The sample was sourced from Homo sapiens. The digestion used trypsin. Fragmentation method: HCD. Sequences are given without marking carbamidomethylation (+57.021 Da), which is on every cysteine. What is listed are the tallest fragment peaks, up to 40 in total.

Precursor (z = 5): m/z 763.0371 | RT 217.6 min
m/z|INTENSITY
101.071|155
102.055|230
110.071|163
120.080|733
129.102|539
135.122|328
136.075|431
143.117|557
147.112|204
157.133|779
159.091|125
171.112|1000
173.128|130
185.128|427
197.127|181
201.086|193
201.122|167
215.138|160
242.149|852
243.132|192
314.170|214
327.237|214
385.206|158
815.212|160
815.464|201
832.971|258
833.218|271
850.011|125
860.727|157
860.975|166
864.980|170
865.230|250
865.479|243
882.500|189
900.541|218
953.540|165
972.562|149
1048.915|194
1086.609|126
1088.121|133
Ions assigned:
* 171.112 = b2
* 242.149 = b3
* 120.080 = F immonium
* 143.117 = a2
* 129.102 = y1-H2O
* 136.075 = Y immonium
* 102.055 = E immonium
* 900.541 = y16^2
* 314.170 = int. AIE
* 147.112 = y1
* 201.122 = y2-NH3
* 953.540 = precursor^4
* 385.206 = int. AAIE
* 101.071 = Q immonium
* 1088.121 = y19^2
* 850.011 = y15^2
Peptide call: VAAIEALNDGELQKAIDLFTDAIKLNPRLAILYAK
Conf.: 60%